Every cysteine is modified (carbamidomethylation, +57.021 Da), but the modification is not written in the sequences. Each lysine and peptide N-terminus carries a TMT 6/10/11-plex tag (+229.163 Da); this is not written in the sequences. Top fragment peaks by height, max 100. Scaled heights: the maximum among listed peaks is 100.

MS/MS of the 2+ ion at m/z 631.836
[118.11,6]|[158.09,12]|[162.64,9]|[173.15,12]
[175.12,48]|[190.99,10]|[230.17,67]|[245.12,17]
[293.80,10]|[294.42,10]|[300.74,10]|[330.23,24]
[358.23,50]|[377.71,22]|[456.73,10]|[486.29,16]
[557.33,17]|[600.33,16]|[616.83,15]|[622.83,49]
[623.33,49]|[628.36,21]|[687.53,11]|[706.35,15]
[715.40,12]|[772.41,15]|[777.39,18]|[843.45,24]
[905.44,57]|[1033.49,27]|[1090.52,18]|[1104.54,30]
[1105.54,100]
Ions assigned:
  175.12 y1+
  706.35 y8+
  777.39 y9+
  905.44 y11+
  358.23 b1+
  486.29 b3+
  557.33 b4+
  628.36 b5+
  715.40 b6+
  772.41 b7+
  843.45 b8+
  158.09 y1-NH3+
  245.12 y2-NH3+
  330.23 a1+
  622.83 precursor-H2O++
  623.33 precursor-NH3++
  230.17 whole tag
First choice: QGAAASGASASR - 0.99
Mods: only the fixed ones | Chemical formula: C47[13C]4H88N17[15N]O19 | Theoretical neutral mass: 1261.6578 Da | Explained intensity: 62% | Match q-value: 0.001 | Taxon: Mus musculus | Order not fixed by the main ion series: G2-A3, S9-S11

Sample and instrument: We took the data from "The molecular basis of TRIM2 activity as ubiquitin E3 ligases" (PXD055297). Species in the dataset: Homo sapiens and Mus musculus. Enzyme used for proteolysis: trypsin. Fragmentation by HCD.